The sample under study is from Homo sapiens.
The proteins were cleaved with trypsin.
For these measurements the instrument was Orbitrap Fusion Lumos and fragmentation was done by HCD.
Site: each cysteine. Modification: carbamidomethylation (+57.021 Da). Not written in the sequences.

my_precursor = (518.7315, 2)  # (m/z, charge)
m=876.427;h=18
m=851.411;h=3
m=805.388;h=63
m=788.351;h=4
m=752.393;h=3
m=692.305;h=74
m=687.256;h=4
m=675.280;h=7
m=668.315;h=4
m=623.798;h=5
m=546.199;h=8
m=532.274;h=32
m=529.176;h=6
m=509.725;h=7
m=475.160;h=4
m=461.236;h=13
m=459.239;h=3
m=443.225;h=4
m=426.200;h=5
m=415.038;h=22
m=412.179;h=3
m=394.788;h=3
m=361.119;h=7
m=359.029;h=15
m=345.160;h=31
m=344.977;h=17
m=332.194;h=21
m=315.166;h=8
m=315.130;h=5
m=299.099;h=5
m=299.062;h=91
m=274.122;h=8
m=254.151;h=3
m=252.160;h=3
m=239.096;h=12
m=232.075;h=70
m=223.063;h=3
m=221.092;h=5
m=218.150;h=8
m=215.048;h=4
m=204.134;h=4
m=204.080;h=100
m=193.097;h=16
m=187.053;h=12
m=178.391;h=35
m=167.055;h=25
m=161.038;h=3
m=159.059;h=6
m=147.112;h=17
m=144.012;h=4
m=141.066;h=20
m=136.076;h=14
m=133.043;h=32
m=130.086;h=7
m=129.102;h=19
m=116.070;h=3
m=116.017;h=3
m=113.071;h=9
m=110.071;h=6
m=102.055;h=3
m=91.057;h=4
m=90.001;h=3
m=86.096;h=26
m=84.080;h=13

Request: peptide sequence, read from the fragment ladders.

Neutral mass 1035.448 Da (precursor m/z 518.7315, 2+).

y series read C-terminus first; origin at water plus a proton (19.018):
y1 147.112: +128.094 = K
y2 218.150: +71.038 = A
y3 332.194: +114.044 = N
y4 461.236: +129.042 = E
y5 532.274: +71.038 = A
y6 692.305: +160.031 = C(+57.02)
y7 805.388: +113.083 = L/I
y8 876.427: +71.039 = A
Delta mass, final y ion to intact peptide (MH+): 160.03 = C(+57.02)

From a start of one proton (1.007), the b ions read from the N-terminal end:
b2 232.075: +231.068 = perhaps A + C(+57.02) (order unknown)
b3 345.160: +113.085 = L/I

It matches CALCAENAK, which is 1035.448 Da by calculation. The ladders do not distinguish L from I.

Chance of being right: 99%
Peaks accounted for:
84.080: immonium K-NH3
86.096: immonium L/I
102.055: immonium E
129.102: y1-H2O+
130.086: y1-NH3+
133.043: a1+
147.112: y1+
204.080: a2+
218.150: y2+
232.075: b2+
274.122: internal LC
315.130: internal AEN
315.166: y3-NH3+
332.194: y3+
345.160: b3+
361.119: internal CAE
443.225: y4-H2O+
461.236: y4+
475.160: internal CAEN
509.725: parent-H2O++
532.274: y5+
675.280: y6-NH3+
687.256: b6-H2O+
692.305: y6+
805.388: y7+
876.427: y8+